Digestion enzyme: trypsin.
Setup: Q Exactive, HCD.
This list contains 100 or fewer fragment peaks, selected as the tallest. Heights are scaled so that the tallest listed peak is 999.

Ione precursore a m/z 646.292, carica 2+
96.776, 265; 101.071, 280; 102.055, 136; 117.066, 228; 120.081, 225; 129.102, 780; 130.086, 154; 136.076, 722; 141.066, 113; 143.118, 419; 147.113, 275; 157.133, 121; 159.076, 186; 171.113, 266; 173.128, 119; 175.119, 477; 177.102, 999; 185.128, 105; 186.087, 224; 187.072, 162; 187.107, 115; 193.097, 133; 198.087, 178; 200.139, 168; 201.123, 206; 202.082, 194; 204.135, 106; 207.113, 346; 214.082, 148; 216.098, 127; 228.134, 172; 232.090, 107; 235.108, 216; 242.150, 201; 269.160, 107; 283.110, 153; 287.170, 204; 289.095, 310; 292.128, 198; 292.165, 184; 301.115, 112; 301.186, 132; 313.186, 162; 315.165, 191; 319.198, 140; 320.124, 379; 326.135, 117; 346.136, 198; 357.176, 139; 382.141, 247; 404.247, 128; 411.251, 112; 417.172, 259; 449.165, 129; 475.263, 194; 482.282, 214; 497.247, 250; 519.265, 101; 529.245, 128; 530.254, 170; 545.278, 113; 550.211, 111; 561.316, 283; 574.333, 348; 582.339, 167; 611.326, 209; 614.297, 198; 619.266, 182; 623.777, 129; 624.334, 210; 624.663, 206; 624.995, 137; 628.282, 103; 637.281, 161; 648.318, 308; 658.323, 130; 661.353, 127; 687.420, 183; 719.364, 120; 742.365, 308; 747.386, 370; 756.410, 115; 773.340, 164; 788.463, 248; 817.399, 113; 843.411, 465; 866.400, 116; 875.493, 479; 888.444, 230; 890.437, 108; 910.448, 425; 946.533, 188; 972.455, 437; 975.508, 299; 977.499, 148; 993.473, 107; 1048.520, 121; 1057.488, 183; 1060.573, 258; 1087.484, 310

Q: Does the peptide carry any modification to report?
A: Yes. Modification(s): carbamidomethylation on the N-terminus.

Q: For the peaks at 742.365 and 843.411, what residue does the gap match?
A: A residue mass of 101.048, that of threonine (T), matches the observed gap of 101.046.

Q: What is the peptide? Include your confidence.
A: (+57.02)-FDETMEAHVR [0.85]

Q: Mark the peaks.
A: 175.12 y1 | 482.28 y4 | 611.33 y5 | 742.37 y6 | 843.41 y7 | 972.46 y8 | 1087.48 y9 | 320.12 b2 | 449.17 b3 | 550.21 b4 | 177.10 a1 | 292.13 a2 | 637.28 parent-18^2 | 102.06 imm E | 120.08 imm F